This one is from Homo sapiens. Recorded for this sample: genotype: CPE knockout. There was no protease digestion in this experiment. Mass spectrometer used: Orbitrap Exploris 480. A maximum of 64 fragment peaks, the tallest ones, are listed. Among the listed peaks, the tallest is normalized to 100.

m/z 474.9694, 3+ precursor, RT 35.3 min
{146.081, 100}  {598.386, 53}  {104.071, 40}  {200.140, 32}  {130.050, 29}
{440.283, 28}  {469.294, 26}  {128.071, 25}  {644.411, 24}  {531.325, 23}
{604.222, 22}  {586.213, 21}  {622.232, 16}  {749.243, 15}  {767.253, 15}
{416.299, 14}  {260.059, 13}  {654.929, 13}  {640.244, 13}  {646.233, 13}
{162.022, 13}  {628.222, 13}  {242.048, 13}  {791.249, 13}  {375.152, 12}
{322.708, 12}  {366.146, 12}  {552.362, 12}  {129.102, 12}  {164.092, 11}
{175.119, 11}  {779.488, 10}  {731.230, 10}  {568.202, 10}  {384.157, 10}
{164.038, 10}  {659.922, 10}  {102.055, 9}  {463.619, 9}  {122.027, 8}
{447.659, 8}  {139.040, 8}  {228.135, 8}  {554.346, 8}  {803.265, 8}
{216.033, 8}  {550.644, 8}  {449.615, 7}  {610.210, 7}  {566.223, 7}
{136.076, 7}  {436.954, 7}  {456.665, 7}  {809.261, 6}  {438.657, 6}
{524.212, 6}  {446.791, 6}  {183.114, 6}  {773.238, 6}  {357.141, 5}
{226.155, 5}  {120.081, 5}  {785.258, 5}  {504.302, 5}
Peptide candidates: {"NLARVPKLDLKR": 0.99}
Mods: none
Chemical formula: C63H115N21O16
Mass error: +2.3 ppm
Intensity explained: 28%
Protein: Secretogranin-1 (CHGB, P05060)
Fragment ions: 175.119 is y1, 416.299 is y3, 531.325 is y4, 644.411 is y5, 322.708 is y5++, 598.386 is y10++, 654.929 is y11++, 436.954 is y11+++, 228.135 is b2, 554.346 is b5, 779.488 is b7, 446.791 is b8++, 504.302 is b9++, 200.140 is a2, 469.294 is prec-NH3+++